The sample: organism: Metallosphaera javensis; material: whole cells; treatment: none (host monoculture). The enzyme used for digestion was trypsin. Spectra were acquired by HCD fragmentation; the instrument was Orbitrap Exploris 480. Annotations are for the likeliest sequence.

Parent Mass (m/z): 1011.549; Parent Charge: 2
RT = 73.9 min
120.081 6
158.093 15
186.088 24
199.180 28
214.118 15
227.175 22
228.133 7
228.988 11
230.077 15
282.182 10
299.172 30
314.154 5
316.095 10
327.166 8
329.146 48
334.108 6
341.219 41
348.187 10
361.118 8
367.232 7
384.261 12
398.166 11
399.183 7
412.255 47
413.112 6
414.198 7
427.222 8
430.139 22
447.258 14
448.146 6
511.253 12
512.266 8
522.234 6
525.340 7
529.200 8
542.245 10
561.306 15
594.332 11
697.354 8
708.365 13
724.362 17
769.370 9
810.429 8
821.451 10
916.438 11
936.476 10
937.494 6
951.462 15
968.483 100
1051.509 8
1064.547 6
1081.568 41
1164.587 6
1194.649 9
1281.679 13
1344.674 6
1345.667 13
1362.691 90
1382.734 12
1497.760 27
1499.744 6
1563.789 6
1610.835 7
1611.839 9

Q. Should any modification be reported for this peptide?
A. None.

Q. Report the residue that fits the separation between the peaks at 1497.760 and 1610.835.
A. The gap equals 113.075 and corresponds to leucine or isoleucine (L/I), which has a residue mass of 113.084.

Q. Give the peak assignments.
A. y4 = 447.26, y6 = 724.36, y8 = 968.48, y9 = 1081.57, y10 = 1194.65, y11 = 1281.68, y12 = 1382.73, y13 = 1497.76, y14 = 1610.84, b2 = 227.18, b3 = 341.22, b4 = 412.26, b5 = 525.34, y8-17 = 951.46, y9-17 = 1064.55, b8-18 = 810.43, a2 = 199.18, a4 = 384.26, int NA-28 = 158.09, int NA = 186.09, int IN = 228.13, int INA = 299.17, int NAID = 414.20, int PFYN = 522.23, immonium F = 120.08, y14 isotope = 1611.84

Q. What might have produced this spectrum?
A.
#1 LINAIDTSILPFYNNSVK (prob. 0.99)

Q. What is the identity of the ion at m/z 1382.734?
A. That peak, m/z 1382.734, is y12: the last 12 residues (TSILPFYNNSVK), charge 1+.

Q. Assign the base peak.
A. Peak m/z 968.483 -> y8: the last 8 residues (PFYNNSVK), charge 1+.

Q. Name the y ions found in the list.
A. y4, y6, y8, y9, y10, y11, y12, y13 and y14.

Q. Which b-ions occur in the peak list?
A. b2, b3, b4 and b5.